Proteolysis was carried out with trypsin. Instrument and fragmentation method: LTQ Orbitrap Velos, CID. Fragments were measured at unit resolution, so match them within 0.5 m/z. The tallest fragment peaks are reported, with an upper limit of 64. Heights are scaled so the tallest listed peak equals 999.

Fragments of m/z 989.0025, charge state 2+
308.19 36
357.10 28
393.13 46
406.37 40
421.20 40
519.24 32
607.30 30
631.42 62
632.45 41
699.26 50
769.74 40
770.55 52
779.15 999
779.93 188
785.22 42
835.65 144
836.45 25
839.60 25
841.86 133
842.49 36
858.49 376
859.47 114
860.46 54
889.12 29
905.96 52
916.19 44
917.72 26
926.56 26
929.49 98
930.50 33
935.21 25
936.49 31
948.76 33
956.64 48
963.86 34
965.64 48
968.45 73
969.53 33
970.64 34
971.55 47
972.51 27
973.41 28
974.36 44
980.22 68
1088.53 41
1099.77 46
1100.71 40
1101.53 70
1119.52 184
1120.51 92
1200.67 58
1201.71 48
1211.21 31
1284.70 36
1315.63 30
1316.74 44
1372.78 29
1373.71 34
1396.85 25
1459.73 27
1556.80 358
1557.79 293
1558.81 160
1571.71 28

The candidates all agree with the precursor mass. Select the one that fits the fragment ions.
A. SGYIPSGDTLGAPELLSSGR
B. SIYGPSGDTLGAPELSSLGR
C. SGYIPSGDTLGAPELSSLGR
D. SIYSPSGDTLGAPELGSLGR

Select A (SGYIPSGDTLGAPELLSSGR). Matched b and y fragment ions: 17 for A, 14 for B, 15 for C and 2 for D.

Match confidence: very high
Identified fragments:
ion	m/z
y5	519.24
y8	858.49
y9	929.49
y12	1200.67
y13	1315.63
y14	1372.78
y15	1459.73
y16	1556.80
y16++	779.15
y17++	835.65
b3	308.19
b4	421.20
b12	1119.52
b16	1571.71
y10-H2O	968.45
b10-H2O	973.41
b12-H2O	1101.53
a4	393.13
y8 iso1	859.47
y9 iso1	930.50
b12 iso1	1120.51
y12 iso1	1201.71
y16 iso1	1557.79